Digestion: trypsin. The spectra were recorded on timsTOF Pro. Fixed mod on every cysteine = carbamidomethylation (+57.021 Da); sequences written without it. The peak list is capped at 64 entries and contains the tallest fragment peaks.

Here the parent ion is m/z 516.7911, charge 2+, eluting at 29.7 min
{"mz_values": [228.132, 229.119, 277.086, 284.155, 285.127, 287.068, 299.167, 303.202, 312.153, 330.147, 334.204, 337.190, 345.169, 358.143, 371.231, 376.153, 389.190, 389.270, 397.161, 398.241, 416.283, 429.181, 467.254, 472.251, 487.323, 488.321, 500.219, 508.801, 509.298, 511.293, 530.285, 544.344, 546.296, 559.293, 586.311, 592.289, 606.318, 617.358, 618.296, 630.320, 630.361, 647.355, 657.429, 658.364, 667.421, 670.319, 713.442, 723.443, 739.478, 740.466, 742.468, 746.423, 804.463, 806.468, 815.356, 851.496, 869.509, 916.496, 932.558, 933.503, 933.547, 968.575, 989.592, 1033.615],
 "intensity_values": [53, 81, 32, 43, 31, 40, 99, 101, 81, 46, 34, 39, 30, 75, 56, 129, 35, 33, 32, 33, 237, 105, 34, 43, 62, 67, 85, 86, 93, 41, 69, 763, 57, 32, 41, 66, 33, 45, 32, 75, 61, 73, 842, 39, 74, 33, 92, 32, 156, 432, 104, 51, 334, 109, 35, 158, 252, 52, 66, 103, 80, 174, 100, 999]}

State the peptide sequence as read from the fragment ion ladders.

The 2+ precursor ion, m/z 516.7911, has neutral mass 1031.568 Da.

y series, reading in from the C-terminus, initial value water plus a proton (19.018):
y? 303.202: +284.184 = tentatively K + R, order unknown
y? 416.283: +113.081 = L/I
y? 487.323: +71.040 = A
y? 544.344: +57.021 = G
y? 657.429: +113.085 = L/I
y? 804.463: +147.034 = M(+15.99)
y? 933.503: +129.040 = E
How far from the last y ion to MH+? 99.07 = V

b fragments, read from the N-terminus, starting with one proton (1.007):
b2 229.119: +228.112 = tentatively D + L/I, or E + V, or M + P, order unknown
b3 376.153: +147.034 = M(+15.99)

These steps get as far as VEM(ox)LGAL<gap 284.184>, leaving the gaps open. Any L could be I.

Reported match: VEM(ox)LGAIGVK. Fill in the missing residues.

The gap of 284.184 is GVK, calculated 284.185.
Peptide mass: 1031.569 Da (calculated).

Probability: 99%
Matched peaks:
y3 303.202
y4 416.283
y5 487.323
y6 544.344
y7 657.429
y8 804.463
y9 933.503
y9(2+) 467.254
b2 229.119
b3 376.153
y8-CH4SO 740.466
y9-CH4SO 869.509
b3-CH4SO 312.153
b3-H2O 358.143